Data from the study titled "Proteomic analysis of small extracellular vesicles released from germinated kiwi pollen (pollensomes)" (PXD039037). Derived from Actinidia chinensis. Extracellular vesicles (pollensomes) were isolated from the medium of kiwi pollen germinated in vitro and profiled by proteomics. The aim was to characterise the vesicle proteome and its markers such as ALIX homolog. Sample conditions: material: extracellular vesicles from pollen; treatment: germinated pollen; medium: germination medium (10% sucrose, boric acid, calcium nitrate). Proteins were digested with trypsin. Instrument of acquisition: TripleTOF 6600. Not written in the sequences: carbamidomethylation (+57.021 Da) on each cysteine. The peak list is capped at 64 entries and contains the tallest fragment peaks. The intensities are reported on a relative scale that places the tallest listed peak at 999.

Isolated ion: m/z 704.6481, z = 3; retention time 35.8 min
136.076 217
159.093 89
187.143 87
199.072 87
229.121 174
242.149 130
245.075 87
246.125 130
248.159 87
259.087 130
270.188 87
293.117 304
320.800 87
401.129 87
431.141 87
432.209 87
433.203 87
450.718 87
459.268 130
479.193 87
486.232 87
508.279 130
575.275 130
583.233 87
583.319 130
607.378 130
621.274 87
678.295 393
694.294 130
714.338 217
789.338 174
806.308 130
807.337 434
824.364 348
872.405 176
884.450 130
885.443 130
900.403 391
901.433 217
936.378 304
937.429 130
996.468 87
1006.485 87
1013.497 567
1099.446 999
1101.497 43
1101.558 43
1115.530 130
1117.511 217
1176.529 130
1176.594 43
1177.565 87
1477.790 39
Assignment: LQEVEDWLYEEGEDETK
P(correct): 0.99
Modified residues: none; Theoretical neutral mass: 2110.9219 Da; Precursor mass error: +0.3 ppm; Share of listed intensity explained: 49%; Backbone bonds with an ion: 9 of 16; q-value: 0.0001; Neutral mass: 2110.922 Da; Order not fixed by the main ion series: L1-Q2, E3-D6, E13-E15, T16-K17
Peak annotations: immonium Y at 136.076, immonium W at 159.093, b2 at 242.149, internal ED at 245.075, y2 at 248.159, internal EGED at 431.141, y5 at 621.274, y6 at 678.295, b6 at 714.338, y7-18 at 789.338, y7 at 807.337, b7 at 900.403, y8 at 936.378, b8-17 at 996.468, b8 at 1013.497, y9 at 1099.446